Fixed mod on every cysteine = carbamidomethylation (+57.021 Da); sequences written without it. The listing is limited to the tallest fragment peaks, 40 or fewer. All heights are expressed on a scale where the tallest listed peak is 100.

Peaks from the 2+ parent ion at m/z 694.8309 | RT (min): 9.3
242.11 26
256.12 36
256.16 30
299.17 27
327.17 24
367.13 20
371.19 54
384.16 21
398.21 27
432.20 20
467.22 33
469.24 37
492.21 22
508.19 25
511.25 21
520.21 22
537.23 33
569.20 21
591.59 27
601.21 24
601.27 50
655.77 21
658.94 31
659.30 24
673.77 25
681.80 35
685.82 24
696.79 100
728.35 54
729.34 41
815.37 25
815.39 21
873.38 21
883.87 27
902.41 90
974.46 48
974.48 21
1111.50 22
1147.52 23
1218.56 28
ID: VAASSASSPCQAPR
Match confidence: very likely, 90%
Modified residues: only the fixed ones
Chemical formula: C55H93N19O21S
Monoisotopic mass: 1387.6514 Da
Backbone bonds with an ion: 5 of 13
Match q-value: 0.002
Observed mass: 1387.647 Da
Matched peaks:
728.35: y6
815.39: y7
902.41: y8
1147.52: y11
1218.56: y12
601.27: y12-NH3^2
398.21: b5-H2O

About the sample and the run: Species of origin: Mus musculus. The sample: material: spleen macrophages; health: beta-thalassemia; genotype: Hbbth3/+ (heterozygous beta1/beta2 globin deletion). Enzyme: trypsin. The mass spectrometer used for acquisition was timsTOF Pro 2.